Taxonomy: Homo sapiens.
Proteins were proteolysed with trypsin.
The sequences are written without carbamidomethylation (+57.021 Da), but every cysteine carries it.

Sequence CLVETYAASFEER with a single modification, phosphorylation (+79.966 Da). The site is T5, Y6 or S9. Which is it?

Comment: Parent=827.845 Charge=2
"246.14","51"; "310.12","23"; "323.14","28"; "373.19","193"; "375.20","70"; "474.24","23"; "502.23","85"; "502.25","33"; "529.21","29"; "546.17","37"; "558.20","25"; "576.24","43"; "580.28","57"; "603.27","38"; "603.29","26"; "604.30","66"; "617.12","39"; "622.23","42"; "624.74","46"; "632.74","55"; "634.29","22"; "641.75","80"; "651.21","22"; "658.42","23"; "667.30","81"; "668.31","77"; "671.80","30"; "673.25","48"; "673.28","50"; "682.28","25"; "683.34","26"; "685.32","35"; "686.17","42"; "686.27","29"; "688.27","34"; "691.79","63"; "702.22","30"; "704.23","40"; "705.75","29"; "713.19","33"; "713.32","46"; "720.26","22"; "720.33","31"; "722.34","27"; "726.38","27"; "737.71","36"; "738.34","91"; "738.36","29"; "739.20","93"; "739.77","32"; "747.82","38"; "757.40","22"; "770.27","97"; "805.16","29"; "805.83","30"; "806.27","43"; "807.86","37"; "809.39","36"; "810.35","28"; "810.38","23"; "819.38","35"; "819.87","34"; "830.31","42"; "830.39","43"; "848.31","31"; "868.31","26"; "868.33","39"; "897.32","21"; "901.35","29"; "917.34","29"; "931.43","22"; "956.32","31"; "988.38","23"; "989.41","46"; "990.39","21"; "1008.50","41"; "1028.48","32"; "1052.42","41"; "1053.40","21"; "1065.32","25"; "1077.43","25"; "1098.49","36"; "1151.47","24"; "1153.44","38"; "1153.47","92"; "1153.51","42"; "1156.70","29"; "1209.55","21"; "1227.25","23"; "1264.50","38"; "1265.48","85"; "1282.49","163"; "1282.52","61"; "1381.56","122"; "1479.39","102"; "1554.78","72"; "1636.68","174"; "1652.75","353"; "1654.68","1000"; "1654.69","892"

Ion evidence (b5 at 603.27 and y8 at 1052.42) fits Y6, not T5. What is seen for y5 at 667.30, y6 at 738.34 and y7 at 809.39 fits Y6 and does not fit S9. Site assignment: Y6 (CLVETY(ph)AASFEER).

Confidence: very strong
Annotated peaks: 580.28 -> y4, 667.30 -> y5, 738.34 -> y6, 809.39 -> y7, 1052.42 -> y8, 1153.47 -> y9, 1282.49 -> y10, 641.75 -> y10 2+, 1381.56 -> y11, 747.82 -> y12 2+, 373.19 -> b3, 502.23 -> b4, 603.27 -> b5, 917.34 -> b7, 988.38 -> b8, 720.33 -> y6-H2O, 1264.50 -> y10-H2O, 1265.48 -> y10-NH3, 632.74 -> y10-H2O 2+, 682.28 -> y11-H2O 2+, 1654.68 -> precursor